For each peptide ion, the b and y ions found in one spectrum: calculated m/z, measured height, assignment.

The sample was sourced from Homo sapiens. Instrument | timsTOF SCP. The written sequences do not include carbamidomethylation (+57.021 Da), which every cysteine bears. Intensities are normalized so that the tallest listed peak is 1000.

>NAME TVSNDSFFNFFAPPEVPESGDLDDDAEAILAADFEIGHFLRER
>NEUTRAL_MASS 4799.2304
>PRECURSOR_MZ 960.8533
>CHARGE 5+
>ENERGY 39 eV
Mass|int|Ion
1306.574|296|b11
1087.055|712|y19++
1012.437|224|b9
929.502|632|y16++
893.984|1000|y15++
837.442|336|y14++
780.900|896|y13++
751.326|816|b7
745.381|808|y12++
709.862|968|y11++
652.349|704|y10++
517.225|736|b5
514.293|1000|y8++
457.751|616|y7++

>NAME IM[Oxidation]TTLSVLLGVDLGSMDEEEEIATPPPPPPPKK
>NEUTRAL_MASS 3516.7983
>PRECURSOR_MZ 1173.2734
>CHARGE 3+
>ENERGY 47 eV
Mass|int|Ion
1471.757|510|y28++
1428.241|331|y27++
1378.707|656|y26++
1322.165|543|y25++
1265.623|245|y24++
1259.692|437|b12
1237.112|762|y23++
1187.578|808|y22++
1144.665|265|b11
1055.625|391|y10
1045.596|371|b10
988.575|338|b9
954.577|351|y9
875.491|530|b8
857.524|139|y8
762.407|483|b7
760.472|318|y7
749.419|132|y14++
663.338|185|b6
576.306|603|b5
563.835|603|y11++
477.792|689|y9++
463.222|689|b4
362.174|1000|b3
261.127|616|b2

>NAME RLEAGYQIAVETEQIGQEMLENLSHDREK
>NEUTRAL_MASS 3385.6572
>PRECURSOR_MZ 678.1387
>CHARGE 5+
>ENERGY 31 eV
Mass|int|Ion
1143.537|825|y19++
1101.605|350|b10
1079.016|767|y18++
1002.537|299|b9
963.971|555|y16++
931.500|401|b8
899.941|664|y15++
843.399|825|y14++
818.416|752|b7
771.374|401|y6
750.859|934|y12++
730.873|664|b13++
690.357|599|b6
686.338|869|y11++
684.342|635|y5
620.818|949|y10++
564.276|876|y9++
547.283|401|y4
527.294|1000|b5
501.772|876|b9++
466.253|686|b8++
432.257|788|y3
409.711|161|b7++
399.235|555|b3
345.682|555|b6++
276.155|139|y2

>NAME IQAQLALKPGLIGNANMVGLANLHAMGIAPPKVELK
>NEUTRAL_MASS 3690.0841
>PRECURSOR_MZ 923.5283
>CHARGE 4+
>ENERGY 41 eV
Mass|int|Ion
979.566|359|y19++
881.545|333|y8
844.979|635|y16++
810.508|135|y7
625.367|1000|b6
441.246|551|b4
242.150|449|b2